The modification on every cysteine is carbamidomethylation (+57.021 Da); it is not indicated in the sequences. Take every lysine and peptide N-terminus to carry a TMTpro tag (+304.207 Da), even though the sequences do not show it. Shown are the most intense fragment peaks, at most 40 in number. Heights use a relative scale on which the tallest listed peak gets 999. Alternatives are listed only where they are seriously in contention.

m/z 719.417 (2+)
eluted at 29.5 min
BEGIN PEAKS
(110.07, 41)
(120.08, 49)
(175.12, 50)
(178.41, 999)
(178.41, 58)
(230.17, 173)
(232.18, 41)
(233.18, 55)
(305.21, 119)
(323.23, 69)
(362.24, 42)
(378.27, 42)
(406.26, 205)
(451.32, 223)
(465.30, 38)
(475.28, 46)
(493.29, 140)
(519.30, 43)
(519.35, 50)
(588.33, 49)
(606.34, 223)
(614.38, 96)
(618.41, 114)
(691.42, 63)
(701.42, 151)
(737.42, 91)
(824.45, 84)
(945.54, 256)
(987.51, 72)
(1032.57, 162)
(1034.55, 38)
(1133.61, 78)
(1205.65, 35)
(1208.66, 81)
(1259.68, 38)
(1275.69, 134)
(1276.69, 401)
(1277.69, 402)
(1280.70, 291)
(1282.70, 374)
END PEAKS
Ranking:
1. TSPFSYK	99%
Mods: only the fixed ones
Formula: C55[13C]14H106N10[15N]4O18
Theoretical neutral mass: 1436.8161 Da
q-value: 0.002
Protein: Integrin beta-1 (ITGB1, P05556)
Location: 214-220
Organism: Homo sapiens
Neutral mass: 1436.819 Da
Specificity: one end was not made by the enzyme
Stretches of unproven order: P3-F4
Ion assignments: imm F at 120.08 | intact tag at 305.21 | a1 at 378.27 | b1 at 406.26 | y1 at 451.32 | a2 at 465.30 | b2-H2O at 475.28 | b2 at 493.29 | y2 at 614.38 | y3 at 701.42 | b4 at 737.42 | b5 at 824.45 | y5 at 945.54 | b6 at 987.51 | y6 at 1032.57

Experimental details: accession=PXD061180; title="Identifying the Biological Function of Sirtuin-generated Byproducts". Material from Homo sapiens was analysed. Sample conditions: strain: HCT116; material: cell lysate; extract: soluble fraction after 48-58 °C heat gradient; multiplexed treatments: water control, O-acetyl-ADP-ribose, ADP-ribose, nicotinamide, NAD, AMP (1 mM each). The enzyme used for digestion was trypsin. How were the spectra acquired? On Orbitrap Fusion Lumos, using HCD.